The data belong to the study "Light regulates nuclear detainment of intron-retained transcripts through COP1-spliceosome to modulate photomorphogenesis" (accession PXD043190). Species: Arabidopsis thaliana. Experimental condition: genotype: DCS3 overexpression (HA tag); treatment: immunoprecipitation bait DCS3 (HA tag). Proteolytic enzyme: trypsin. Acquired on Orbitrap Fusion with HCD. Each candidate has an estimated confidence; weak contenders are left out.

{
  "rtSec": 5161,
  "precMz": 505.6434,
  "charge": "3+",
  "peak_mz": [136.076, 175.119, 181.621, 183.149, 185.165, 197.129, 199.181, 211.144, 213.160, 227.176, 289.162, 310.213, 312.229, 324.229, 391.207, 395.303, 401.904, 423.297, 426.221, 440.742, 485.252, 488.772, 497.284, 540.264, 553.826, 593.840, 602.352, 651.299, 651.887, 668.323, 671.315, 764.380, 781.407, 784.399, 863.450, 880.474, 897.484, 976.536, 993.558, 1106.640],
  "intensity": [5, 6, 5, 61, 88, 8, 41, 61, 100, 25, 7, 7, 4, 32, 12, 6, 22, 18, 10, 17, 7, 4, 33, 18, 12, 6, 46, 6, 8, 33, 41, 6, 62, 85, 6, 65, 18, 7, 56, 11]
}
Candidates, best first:
* VLVPIIVLQNHNR (confidence 99%)
Monoisotopic mass: 1513.9093 Da; Share of listed intensity explained: 84%; Backbone bonds with an ion: 11 of 12; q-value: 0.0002; Observed mass: 1513.908 Da; Stretches of unproven order: V1-L2
Fragment ions:
  175.12 y1
  289.16 y2
  426.22 y3
  540.26 y4
  668.32 y5
  781.41 y6
  391.21 y6 2+
  880.47 y7
  440.74 y7 2+
  993.56 y8
  497.28 y8 2+
  1106.64 y9
  553.83 y9 2+
  602.35 y10 2+
  401.90 y10 3+
  651.89 y11 2+
  213.16 b2
  312.23 b3
  651.30 y5-NH3
  764.38 y6-NH3
  863.45 y7-NH3
  976.54 y8-NH3
  488.77 y8-NH3 2+
  593.84 y10-NH3 2+
  185.17 a2
  183.15 internal PI-CO
  197.13 internal VP
  199.18 internal II-CO
  211.14 internal PI
  227.18 internal II
  310.21 internal LVP
  324.23 internal PII
  423.30 internal LVPI